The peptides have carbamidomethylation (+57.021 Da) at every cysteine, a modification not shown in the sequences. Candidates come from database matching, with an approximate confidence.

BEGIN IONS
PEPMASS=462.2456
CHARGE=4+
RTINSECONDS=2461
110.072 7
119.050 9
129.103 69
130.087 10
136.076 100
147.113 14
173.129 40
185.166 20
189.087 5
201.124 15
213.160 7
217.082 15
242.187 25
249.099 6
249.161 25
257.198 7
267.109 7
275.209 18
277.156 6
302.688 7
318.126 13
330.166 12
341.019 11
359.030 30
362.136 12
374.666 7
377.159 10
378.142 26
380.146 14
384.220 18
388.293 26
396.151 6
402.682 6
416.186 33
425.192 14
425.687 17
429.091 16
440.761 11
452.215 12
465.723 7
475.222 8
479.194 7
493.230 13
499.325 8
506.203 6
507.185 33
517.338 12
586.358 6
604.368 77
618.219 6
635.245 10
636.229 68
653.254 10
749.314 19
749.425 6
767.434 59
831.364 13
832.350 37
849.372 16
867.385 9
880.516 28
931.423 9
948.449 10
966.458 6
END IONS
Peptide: QEHEELTVLYSELKK (secure)
Mods: none; Matched intensity: 84%; Protein: Fc receptor-like protein 3 (FCRL3, Q96P31); Protein positions: 683-697; Precursor neutral mass: 1844.953 Da; Order taken from the database: Q1-E5, L6-T7
Peak annotations:
  110.072 imm H
  129.103 y1-H2O
  130.087 y1-NH3
  136.076 imm Y
  147.113 y1
  173.129 int(TV-CO)
  185.166 int(VL-CO)
  189.087 int(SE-CO)
  201.124 int(TV)
  213.160 int(VL)
  217.082 int(SE)
  242.187 int(LK)
  249.099 int(EH-H2O)
  249.161 int(LY-CO)
  257.198 y2-H2O
  267.109 int(EH)
  275.209 y2
  277.156 int(LY)
  302.688 y5++
  318.126 b5-H2O++
  330.166 int(SEL)
  362.136 int(YSE-H2O)
  374.666 b6-H2O++
  377.159 b3-H2O
  378.142 b3-NH3
  380.146 int(YSE)
  384.220 y6++
  388.293 y3
  396.151 int(EHE)
  425.192 b7-H2O++
  425.687 b7-NH3++
  440.761 y7++
  475.222 b8-NH3++
  493.230 int(LYSE)
  499.325 y4-H2O
  506.203 b4-H2O
  507.185 b4-NH3
  517.338 y4
  586.358 y5-H2O
  604.368 y5
  635.245 b5-H2O
  636.229 b5-NH3
  653.254 b5
  749.314 b6-NH3
  749.425 y6-H2O
  767.434 y6
  849.372 b7-H2O
  867.385 b7
  880.516 y7
  948.449 b8-H2O
  966.458 b8

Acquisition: Species of origin: Homo sapiens. For these spectra the fragmentation method was HCD.